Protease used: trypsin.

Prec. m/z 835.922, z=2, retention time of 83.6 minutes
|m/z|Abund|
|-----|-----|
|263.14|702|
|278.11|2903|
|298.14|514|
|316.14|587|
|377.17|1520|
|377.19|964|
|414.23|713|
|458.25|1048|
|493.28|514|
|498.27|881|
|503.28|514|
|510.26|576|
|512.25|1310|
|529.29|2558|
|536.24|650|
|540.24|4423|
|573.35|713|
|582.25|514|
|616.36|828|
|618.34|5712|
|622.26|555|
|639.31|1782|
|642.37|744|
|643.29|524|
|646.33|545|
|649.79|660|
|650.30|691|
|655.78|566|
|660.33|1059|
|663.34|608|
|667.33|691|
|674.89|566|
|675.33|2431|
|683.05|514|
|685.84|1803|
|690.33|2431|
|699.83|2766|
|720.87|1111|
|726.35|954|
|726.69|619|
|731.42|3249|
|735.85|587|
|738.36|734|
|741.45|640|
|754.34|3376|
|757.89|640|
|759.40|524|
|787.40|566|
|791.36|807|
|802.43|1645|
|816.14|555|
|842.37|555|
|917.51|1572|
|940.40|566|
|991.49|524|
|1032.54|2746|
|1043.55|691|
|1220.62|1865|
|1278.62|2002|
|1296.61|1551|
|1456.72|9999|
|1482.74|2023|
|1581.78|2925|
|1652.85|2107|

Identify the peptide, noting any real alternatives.
VYNYVDWIKDTIAA (99%)

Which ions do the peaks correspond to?
| m/z | ion |
|---|---|
| 618.34 | y6 |
| 731.42 | y7 |
| 917.51 | y8 |
| 1032.54 | y9 |
| 263.14 | b2 |
| 377.19 | b3 |
| 540.24 | b4 |
| 639.31 | b5 |
| 754.34 | b6 |
| 940.40 | b7 |
| 1296.61 | b10 |
| 1581.78 | b13 |
| 1278.62 | b10-H2O |
| 690.33 | b11-H2O(2+) |
| 512.25 | a4 |

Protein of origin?
Trypsin-2 (PRSS2, P07478, Homo sapiens), residues 232 to 245 (other genes whose proteins hold it: 2).

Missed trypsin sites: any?
1 (after K9).